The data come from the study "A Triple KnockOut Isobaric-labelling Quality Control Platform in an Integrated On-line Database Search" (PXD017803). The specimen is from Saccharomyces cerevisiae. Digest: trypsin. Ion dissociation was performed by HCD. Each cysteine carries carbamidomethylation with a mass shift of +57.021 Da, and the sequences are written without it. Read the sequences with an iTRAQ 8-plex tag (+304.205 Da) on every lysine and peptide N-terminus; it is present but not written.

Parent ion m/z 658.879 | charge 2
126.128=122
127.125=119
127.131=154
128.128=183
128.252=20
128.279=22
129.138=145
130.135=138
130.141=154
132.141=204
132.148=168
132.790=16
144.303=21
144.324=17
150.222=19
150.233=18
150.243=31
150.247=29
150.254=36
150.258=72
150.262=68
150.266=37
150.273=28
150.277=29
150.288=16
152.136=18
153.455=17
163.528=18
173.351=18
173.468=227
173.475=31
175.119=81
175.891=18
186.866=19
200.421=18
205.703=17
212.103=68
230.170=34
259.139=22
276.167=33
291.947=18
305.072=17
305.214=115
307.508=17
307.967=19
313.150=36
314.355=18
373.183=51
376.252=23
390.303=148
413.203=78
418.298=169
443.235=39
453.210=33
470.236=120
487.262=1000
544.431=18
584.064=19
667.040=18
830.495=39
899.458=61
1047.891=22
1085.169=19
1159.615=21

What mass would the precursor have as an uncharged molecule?
In daltons, 1315.743, from (m/z − 1.00728) × 2.

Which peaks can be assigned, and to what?
y1 (175.12); y2 (276.17); y4 (487.26); y8 (899.46); b1 (418.30); b5 (830.50); y2-NH3 (259.14); y3-NH3 (373.18); y4-NH3 (470.24); a1 (390.30); int(PNT) (313.15); int(PSID) (413.20); intact tag (305.21)

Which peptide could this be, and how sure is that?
{"LPSIDPNTR": 0.99}

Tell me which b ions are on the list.
b1 and b5.

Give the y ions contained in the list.
y1, y2, y4 and y8.